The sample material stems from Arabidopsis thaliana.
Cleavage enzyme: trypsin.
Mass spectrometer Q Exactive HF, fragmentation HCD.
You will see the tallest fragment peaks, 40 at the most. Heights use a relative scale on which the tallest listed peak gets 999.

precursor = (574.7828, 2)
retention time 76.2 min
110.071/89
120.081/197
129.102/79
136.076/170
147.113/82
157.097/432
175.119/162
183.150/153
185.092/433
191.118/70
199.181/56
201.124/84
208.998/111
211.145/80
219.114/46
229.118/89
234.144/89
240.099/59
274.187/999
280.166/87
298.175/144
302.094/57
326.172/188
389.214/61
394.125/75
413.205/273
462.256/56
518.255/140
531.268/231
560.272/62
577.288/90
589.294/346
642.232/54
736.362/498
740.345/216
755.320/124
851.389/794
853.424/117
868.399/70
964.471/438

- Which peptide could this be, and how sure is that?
  SPLDFAEDVR [99%]

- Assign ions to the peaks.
  120.08 Imm-F; 157.10 a2; 175.12 y1; 183.15 internal PL-CO; 185.09 b2; 191.12 internal FA-CO; 201.12 internal LD-CO; 211.15 internal PL; 219.11 internal FA; 229.12 internal LD; 274.19 y2; 280.17 b3-H2O; 298.18 b3; 326.17 internal PLD; 389.21 y3; 413.21 b4; 518.26 y4; 531.27 y9++; 560.27 b5; 589.29 y5; 736.36 y6; 851.39 y7; 964.47 y8
Looks chimeric with: DNGM[Oxidation]HALIIYDDLSK, charge 3, m/z 574.28; its peaks: 147.11 y1; 234.14 y2; 462.26 y4; 642.23 b6; 740.35 y6; 868.40 b8